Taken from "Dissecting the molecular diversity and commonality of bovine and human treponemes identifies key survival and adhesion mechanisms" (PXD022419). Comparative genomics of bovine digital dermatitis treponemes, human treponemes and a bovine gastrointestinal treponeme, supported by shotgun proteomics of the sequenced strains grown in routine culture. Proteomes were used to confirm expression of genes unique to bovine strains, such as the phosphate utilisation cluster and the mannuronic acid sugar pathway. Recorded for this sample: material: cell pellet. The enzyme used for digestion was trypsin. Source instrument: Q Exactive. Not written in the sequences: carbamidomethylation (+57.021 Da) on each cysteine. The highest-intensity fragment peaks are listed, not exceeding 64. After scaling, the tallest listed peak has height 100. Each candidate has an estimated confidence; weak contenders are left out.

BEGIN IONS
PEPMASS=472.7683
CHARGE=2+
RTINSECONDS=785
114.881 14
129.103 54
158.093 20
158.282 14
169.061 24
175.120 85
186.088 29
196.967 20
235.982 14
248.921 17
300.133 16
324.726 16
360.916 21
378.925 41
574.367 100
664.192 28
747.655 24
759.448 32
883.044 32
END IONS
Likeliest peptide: ANNASAIKR (98%)
Elemental formula: C38H69N15O13
Monoisotopic mass: 943.5199 Da
Precursor mass error: +2.2 ppm
Explained intensity: 51%
Bond coverage: 4 of 8
Protein match: Small ribosomal subunit protein bS20 (rpsT, A0AA87NT69)
Protein positions: 2-10
Measured neutral mass: 943.522 Da
Peaks accounted for: y1+ at 175.120; y5+ at 574.367; y7+ at 759.448; b2+ at 186.088; b3+ at 300.133; b2-NH3+ at 169.061; a2+ at 158.093